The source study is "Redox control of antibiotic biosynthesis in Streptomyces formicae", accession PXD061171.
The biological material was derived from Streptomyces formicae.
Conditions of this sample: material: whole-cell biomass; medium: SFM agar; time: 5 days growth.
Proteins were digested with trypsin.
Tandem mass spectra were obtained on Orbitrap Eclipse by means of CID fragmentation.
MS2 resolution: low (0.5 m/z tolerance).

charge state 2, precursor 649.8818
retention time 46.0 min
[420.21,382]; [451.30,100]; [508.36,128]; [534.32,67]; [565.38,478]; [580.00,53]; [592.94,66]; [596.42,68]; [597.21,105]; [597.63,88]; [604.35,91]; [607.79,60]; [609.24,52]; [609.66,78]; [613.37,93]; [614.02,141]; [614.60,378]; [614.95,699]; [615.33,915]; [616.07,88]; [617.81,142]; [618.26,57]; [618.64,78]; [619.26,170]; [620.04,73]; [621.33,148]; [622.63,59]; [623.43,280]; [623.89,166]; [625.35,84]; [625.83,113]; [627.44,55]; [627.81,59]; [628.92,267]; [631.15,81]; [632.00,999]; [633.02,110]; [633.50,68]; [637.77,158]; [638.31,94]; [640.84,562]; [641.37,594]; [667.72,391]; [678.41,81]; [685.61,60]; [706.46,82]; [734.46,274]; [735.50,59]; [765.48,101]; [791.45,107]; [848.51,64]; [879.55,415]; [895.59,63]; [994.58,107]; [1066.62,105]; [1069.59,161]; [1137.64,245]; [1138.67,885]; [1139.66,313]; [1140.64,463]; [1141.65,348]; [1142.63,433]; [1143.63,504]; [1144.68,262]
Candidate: [+304.2071]-DNSIGGK[+304.2071]
Certainty: 0.99
Other candidates: none
Mods: a TMTpro tag on the N-terminus and a TMTpro tag on K7
Formula: C43[13C]14H97N11[15N]4O18
Error: +0.3 ppm
Share of listed intensity explained: 22%
Order taken from the database: none
Annotation:
[420.21,382] b1; [451.30,100] y1; [508.36,128] y2; [534.32,67] b2; [565.38,478] y3; [580.00,53] ?; [592.94,66] ?; [596.42,68] ?; [597.21,105] ?; [597.63,88] ?; [604.35,91] b3-NH3; [607.79,60] ?; [609.24,52] ?; [609.66,78] ?; [613.37,93] ?; [614.02,141] ?; [614.60,378] ?; [614.95,699] ?; [615.33,915] ?; [616.07,88] ?; [617.81,142] ?; [618.26,57] ?; [618.64,78] ?; [619.26,170] ?; [620.04,73] ?; [621.33,148] b3; [622.63,59] ?; [623.43,280] ?; [623.89,166] ?; [625.35,84] ?; [625.83,113] ?; [627.44,55] ?; [627.81,59] ?; [628.92,267] ?; [631.15,81] ?; [632.00,999] ?; [633.02,110] ?; [633.50,68] ?; [637.77,158] ?; [638.31,94] ?; [640.84,562] precursor-H2O²⁺; [641.37,594] ?; [667.72,391] ?; [678.41,81] y4; [685.61,60] ?; [706.46,82] ?; [734.46,274] b4; [735.50,59] b4 13C; [765.48,101] y5; [791.45,107] b5; [848.51,64] b6; [879.55,415] y6; [895.59,63] ?; [994.58,107] ?; [1066.62,105] ?; [1069.59,161] ?; [1137.64,245] ?; [1138.67,885] ?; [1139.66,313] ?; [1140.64,463] ?; [1141.65,348] ?; [1142.63,433] ?; [1143.63,504] ?; [1144.68,262] ?